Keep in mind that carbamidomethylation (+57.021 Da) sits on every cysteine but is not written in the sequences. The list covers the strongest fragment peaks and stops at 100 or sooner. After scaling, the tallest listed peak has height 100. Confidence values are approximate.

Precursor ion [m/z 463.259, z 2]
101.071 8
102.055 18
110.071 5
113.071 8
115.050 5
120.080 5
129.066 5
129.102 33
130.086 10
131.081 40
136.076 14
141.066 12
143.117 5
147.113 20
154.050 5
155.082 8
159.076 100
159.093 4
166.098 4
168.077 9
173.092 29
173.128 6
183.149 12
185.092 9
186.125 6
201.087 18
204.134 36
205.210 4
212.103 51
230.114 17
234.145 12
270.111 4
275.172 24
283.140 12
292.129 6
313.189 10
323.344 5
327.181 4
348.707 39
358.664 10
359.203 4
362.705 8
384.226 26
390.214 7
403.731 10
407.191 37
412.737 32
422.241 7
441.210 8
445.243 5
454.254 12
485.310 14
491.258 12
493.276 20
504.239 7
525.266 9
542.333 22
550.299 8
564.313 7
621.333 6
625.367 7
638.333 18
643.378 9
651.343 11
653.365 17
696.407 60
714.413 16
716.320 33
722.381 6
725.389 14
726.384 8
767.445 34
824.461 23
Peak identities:
101.07  int. GA-CO
129.07  int. GA
129.10  y1-H2O
130.09  y1-NH3
131.08  a2
141.07  b2-H2O
147.11  y1
155.08  int. AT(-h2o)
159.08  b2
186.13  y2-H2O
204.13  y2
212.10  b3-H2O
230.11  b3
275.17  y3
283.14  b4-H2O
313.19  y7++
348.71  y8++
384.23  y9++
403.73  y10-H2O++
412.74  y10++
441.21  b6
454.25  prec-H2O++
485.31  y5
542.33  y6
625.37  y7
651.34  b8
696.41  y8
722.38  b9
767.45  y9
824.46  y10
Best candidate: TGAAT(-h2o)GPLAGK
Match confidence: 0.65
Precursor neutral mass: 924.503 Da

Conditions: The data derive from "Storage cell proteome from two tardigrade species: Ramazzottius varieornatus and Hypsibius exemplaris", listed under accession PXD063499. Species listed for the study: Ramazzottius varieornatus and Hypsibius exemplaris. Conditions of this sample: material: storage cells; treatment: starved 48 h. Digestion of the proteins employed trypsin. Setup: Orbitrap Exploris 480, HCD.